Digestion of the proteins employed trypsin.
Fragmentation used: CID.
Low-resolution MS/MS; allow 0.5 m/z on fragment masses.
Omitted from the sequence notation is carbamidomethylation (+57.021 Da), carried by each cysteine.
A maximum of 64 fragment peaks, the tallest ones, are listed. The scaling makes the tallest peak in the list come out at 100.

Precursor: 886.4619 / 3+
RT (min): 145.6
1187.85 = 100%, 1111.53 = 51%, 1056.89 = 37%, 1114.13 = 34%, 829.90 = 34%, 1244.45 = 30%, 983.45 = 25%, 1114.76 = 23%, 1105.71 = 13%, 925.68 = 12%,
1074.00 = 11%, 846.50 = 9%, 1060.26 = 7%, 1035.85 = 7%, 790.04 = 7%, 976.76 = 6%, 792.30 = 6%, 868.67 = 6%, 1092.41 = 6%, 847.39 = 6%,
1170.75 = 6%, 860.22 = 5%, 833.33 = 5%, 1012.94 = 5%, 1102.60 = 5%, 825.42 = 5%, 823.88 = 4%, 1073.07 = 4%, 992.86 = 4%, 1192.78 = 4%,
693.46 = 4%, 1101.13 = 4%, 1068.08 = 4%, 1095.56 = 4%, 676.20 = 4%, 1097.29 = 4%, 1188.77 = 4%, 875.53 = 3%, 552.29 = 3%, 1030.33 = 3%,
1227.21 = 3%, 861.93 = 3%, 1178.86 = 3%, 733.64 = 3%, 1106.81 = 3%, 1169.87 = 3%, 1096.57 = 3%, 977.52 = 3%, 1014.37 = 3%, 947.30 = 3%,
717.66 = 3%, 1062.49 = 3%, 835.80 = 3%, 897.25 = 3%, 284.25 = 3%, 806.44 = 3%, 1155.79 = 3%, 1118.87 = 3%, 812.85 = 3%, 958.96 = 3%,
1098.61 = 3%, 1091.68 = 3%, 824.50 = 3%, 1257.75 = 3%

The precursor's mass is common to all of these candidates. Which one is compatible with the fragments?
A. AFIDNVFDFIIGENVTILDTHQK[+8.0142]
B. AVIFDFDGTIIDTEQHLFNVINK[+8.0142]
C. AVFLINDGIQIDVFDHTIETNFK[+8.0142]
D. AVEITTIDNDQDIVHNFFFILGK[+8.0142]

B, peptide AVIFDFDGTIIDTEQHLFNVINK[+8.0142]. Totals of matched b and y ions: 5 for A, 16 for B, 5 for C and 2 for D.

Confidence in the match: high
Peak labels:
b3	284.25
b6	693.46
y13++	790.04
y21+++	829.90
y14++	846.50
y16++	925.68
y17++	983.45
y18++	1056.89
y9-H2O	1102.60
y19++	1114.13
y20++	1187.85
b11	1192.78
y21++	1244.45